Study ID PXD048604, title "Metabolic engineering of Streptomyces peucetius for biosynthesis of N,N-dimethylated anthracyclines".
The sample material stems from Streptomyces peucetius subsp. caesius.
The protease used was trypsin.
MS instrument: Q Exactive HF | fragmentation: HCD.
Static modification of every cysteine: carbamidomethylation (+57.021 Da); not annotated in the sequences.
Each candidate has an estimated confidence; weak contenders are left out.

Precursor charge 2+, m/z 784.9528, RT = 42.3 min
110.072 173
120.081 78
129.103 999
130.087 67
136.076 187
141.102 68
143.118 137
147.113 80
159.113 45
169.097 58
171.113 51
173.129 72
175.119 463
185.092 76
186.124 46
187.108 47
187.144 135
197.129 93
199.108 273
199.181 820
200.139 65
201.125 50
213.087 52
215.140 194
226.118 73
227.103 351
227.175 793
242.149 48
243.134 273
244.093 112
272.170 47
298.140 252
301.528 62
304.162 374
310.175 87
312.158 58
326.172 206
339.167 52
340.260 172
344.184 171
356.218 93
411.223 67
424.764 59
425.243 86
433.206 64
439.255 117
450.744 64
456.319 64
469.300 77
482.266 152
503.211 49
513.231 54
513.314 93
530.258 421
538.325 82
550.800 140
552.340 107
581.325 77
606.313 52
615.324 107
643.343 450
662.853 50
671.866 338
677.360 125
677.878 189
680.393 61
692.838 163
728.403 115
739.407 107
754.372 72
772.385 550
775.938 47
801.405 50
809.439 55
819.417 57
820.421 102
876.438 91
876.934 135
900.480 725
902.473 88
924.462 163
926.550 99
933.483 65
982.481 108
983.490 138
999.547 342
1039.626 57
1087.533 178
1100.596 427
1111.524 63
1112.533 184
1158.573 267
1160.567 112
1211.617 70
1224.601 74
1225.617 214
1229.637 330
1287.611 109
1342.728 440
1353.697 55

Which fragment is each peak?
175.119 [y_1], 304.162 [y_2], 433.206 [y_3], 530.258 [y_4], 643.343 [y_5], 772.385 [y_6], 900.480 [y_7], 450.744 [y_7(2+)], 999.547 [y_8], 1100.596 [y_9], 550.800 [y_9(2+)], 1229.637 [y_10], 615.324 [y_10(2+)], 1342.728 [y_11], 671.866 [y_11(2+)], 728.403 [y_12(2+)], 227.175 [b_2], 340.260 [b_3], 469.300 [b_4], 926.550 [b_8], 513.231 [y_4-NH3], 754.372 [y_6-H2O], 606.313 [y_10-H2O(2+)], 552.340 [b_5-H2O], 199.181 [a_2], 775.938 [precursor-H2O(2+)], 173.129 [internal-TV-CO], 199.108 [internal-PE-CO], 201.125 [internal-TV], 215.140 [internal-LE-CO], 227.103 [internal-PE], 243.134 [internal-LE], 326.172 [internal-LET-H2O], 344.184 [internal-LET], 356.218 [internal-ILE]

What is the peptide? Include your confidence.
1. IILETVKELPEER 99%
Probable co-eluting peptide: VSPEAYDEVVATYK/2 at m/z 785.89, with 147.113 [y_1], 187.108 [b_2], 310.175 [y_2], 411.223 [y_3], 809.439 [y_7], 924.462 [y_8], 1087.533 [y_9], 1158.573 [y_10], 1287.611 [y_11]